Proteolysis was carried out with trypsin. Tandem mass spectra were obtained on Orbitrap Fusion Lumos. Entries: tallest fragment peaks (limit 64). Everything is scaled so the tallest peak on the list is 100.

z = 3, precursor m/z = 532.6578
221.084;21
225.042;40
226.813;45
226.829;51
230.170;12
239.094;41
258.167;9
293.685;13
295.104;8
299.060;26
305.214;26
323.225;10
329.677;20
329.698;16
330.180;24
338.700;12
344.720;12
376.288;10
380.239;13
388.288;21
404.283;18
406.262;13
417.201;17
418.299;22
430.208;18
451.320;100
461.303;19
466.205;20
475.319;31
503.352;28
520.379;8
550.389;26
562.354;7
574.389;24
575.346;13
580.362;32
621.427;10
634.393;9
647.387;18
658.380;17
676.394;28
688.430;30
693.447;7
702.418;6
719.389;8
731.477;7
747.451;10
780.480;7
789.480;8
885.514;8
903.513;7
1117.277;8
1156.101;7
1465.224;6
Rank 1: (+304.21)-IGVNAGSLEK(+304.21) (almost certain, 99%)
Formula: C58[13C]14H124N14[15N]4O21
Theoretical neutral mass: 1594.9540 Da
Matched intensity: 29%
Bond coverage: 8 of 9
Measured neutral mass: 1594.952 Da
Annotation:
221.084;21 (unknown)
225.042;40 (unknown)
226.813;45 (unknown)
226.829;51 (unknown)
230.170;12 (unknown)
239.094;41 (unknown)
258.167;9 (unknown)
293.685;13 (unknown)
295.104;8 (unknown)
299.060;26 (unknown)
305.214;26 (whole tag)
323.225;10 (unknown)
329.677;20 (unknown)
329.698;16 (unknown)
330.180;24 (unknown)
338.700;12 (unknown)
344.720;12 (unknown)
376.288;10 (unknown)
380.239;13 (unknown)
388.288;21 (unknown)
404.283;18 (unknown)
406.262;13 (unknown)
417.201;17 (unknown)
418.299;22 (b1)
430.208;18 (unknown)
451.320;100 (y1)
461.303;19 (unknown)
466.205;20 (unknown)
475.319;31 (b2)
503.352;28 (unknown)
520.379;8 (unknown)
550.389;26 (unknown)
562.354;7 (y2-H2O)
574.389;24 (b3)
575.346;13 (unknown)
580.362;32 (y2)
621.427;10 (unknown)
634.393;9 (unknown)
647.387;18 (unknown)
658.380;17 (unknown)
676.394;28 (unknown)
688.430;30 (b4)
693.447;7 (y3)
702.418;6 (unknown)
719.389;8 (unknown)
731.477;7 (unknown)
747.451;10 (unknown)
780.480;7 (y4)
789.480;8 (unknown)
885.514;8 (b7-H2O)
903.513;7 (b7)
1117.277;8 (unknown)
1156.101;7 (unknown)
1465.224;6 (unknown)